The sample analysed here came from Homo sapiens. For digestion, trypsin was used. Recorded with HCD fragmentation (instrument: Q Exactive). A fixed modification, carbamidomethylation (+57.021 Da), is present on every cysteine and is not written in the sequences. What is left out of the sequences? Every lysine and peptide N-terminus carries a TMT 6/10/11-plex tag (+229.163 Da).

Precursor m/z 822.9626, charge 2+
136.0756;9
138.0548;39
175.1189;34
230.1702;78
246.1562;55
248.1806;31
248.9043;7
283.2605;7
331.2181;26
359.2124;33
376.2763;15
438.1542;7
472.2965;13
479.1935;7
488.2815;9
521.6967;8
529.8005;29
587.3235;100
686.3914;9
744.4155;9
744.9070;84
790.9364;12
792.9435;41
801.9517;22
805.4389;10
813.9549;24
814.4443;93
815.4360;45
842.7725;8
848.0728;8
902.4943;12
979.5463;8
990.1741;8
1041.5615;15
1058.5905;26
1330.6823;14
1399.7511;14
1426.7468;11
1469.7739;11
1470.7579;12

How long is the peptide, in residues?
It has 12 residues.

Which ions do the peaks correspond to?
175.1189 [y1+]; 246.1562 [y2+]; 488.2815 [y4+]; 1058.5905 [y9+]; 529.8005 [y9++]; 359.2124 [b1+]; 472.2965 [b2+]; 587.3235 [b3+]; 686.3914 [b4+]; 815.4360 [b5+]; 1399.7511 [b10+]; 1041.5615 [y9-NH3+]; 331.2181 [a1+]; 813.9549 [prec-H2O++]; 814.4443 [prec-NH3++]; 230.1702 [tag ion]

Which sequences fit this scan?
ELDVEVSRLEAR
Posterior probability: 99%

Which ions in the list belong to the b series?
b1, b2, b3, b4, b5 and b10.

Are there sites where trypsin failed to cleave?
Missed sites: 1, after R8.

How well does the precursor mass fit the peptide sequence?
Computed m/z 822.9595, giving +3.7 ppm error.

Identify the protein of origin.
Periplakin (PPL, O60437), residues 1532 to 1543.